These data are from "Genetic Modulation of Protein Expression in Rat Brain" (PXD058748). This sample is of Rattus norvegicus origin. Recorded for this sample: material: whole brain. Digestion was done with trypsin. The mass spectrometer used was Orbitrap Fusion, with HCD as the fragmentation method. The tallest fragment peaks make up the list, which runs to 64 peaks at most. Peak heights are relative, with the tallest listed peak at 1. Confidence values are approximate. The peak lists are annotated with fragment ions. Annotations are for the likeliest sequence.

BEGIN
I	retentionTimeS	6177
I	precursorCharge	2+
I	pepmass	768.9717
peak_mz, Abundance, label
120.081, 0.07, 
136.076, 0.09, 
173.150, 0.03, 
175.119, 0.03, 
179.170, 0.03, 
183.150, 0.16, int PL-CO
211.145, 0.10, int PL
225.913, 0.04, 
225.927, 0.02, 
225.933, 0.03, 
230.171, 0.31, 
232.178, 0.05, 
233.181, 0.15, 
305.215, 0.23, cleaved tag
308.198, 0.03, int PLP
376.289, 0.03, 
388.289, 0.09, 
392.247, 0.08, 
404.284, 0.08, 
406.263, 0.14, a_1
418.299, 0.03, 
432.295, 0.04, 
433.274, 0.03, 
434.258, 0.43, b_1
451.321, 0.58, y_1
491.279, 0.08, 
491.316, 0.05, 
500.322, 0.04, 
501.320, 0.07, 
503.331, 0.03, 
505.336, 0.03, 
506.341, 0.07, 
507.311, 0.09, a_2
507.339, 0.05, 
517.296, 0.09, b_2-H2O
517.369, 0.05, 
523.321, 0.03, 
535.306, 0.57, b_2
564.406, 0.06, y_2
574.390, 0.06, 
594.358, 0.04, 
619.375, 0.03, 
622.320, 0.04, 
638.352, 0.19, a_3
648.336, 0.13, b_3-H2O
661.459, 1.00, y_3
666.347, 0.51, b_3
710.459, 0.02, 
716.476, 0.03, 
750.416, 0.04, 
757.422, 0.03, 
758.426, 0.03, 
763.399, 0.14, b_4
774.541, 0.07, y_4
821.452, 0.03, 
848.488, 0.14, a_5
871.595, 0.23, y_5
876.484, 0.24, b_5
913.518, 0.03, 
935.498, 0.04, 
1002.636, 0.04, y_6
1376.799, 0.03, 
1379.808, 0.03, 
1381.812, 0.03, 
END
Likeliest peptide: (tmtpro)-ETMPLPLK(tmtpro)
Confidence: 99%
Competing matches: none in contention
Modifications: a TMTpro tag on the N-terminus and a TMTpro tag on K8; Elemental formula: C58[13C]14H123N11[15N]4O18S; Monoisotopic mass: 1535.9242 Da; Error: +3.0 ppm; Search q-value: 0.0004; Species: Rattus norvegicus; Precursor neutral mass: 1535.929 Da